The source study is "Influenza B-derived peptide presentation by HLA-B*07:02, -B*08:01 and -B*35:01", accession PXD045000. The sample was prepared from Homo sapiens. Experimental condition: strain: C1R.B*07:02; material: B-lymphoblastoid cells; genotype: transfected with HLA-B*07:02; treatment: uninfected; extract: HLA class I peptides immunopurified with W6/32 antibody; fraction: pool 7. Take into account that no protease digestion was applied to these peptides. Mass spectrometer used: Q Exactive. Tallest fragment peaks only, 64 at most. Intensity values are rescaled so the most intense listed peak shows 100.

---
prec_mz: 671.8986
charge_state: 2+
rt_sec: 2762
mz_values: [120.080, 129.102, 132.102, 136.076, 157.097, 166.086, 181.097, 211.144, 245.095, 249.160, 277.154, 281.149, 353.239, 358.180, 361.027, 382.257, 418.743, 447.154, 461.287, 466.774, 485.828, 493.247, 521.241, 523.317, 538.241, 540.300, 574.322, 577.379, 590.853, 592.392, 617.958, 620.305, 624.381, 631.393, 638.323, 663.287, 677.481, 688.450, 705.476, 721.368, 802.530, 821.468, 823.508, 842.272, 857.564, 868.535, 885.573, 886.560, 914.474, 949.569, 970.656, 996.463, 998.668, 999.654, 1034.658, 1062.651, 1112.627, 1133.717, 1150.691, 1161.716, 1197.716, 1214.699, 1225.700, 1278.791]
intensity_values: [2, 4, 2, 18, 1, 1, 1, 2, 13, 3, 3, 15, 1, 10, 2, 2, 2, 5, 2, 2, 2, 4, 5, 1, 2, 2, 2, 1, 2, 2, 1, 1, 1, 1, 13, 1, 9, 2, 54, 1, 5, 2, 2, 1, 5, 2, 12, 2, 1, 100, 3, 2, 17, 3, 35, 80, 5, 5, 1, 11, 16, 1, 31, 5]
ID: KPRPIIPM[Oxidation]LYV
Match probability: 99%
Other contenders: nothing close
Monoisotopic mass: 1341.7843 Da; Precursor error: -1.2 ppm; Explained intensity: 74%; Bonds covered: 7 of 10; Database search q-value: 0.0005; Protein's organism: Homo sapiens; Neutral mass: 1341.783 Da
Labelled peaks: 136.076: immonium Y, 211.144: internal PI, 245.095: internal PM[Oxidation], 249.160: internal LY-CO, 277.154: internal LY, 281.149: y2, 353.239: b6 2+, 358.180: internal IPM[Oxidation], 382.257: b3, 466.774: b8-NH3 2+, 521.241: internal PM[Oxidation]LY, 523.317: b9-NH3 2+, 574.322: y5-CH4SO, 577.379: internal PRPII, 592.392: b5, 638.323: y5, 677.481: a6, 688.450: b6-NH3, 705.476: b6, 802.530: b7, 885.573: b8-CH4SO, 949.569: b8, 1034.658: a9, 1062.651: b9, 1161.716: b10-CH4SO, 1214.699: y10